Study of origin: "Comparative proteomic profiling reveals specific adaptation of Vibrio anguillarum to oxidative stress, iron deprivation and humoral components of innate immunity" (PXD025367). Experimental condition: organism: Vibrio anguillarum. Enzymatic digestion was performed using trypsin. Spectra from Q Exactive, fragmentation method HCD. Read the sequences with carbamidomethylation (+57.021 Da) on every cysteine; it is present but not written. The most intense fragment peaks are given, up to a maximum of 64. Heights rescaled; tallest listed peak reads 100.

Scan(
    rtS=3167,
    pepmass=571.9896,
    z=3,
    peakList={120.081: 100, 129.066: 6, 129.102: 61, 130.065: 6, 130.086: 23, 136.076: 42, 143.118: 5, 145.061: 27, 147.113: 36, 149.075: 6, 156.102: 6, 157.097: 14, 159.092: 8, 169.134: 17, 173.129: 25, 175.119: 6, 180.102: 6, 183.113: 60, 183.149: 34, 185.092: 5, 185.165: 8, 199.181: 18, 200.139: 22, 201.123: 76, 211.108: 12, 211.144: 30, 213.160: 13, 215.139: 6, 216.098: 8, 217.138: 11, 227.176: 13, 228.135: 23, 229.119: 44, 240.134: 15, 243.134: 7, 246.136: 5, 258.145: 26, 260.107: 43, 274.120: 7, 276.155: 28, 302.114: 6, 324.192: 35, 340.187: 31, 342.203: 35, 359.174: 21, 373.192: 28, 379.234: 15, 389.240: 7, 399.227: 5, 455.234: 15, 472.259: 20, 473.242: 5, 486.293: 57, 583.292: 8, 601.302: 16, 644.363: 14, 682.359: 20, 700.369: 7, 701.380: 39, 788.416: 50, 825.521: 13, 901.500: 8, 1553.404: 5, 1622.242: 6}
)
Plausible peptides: {"EVLMQVILSGASPLQ[Deamidated]K": "low", "EVLMQVLLSGASPLQ[Deamidated]K": "low"}
The sequence fits with Ile and with Leu.
Ions assigned, taking the likeliest candidate:
| m/z | ion |
|---|---|
| 147.113 | y1 |
| 276.155 | y2 |
| 389.240 | y3 |
| 486.293 | y4 |
| 644.363 | y6 |
| 701.380 | y7 |
| 788.416 | y8 |
| 901.500 | y9 |
| 229.119 | b2 |
| 342.203 | b3 |
| 473.242 | b4 |
| 601.302 | b5 |
| 700.369 | b6 |
| 129.102 | y1-H2O |
| 130.086 | y1-NH3 |
| 258.145 | y2-H2O |
| 211.108 | b2-H2O |
| 324.192 | b3-H2O |
| 455.234 | b4-H2O |
| 583.292 | b5-H2O |
| 682.359 | b6-H2O |
| 201.123 | a2 |
| 216.098 | internal SGA |
| 340.187 | internal PLQ[Deamidated] |
| 359.174 | internal MQV |
| 373.192 | internal LMQ |
| 472.259 | internal VLMQ |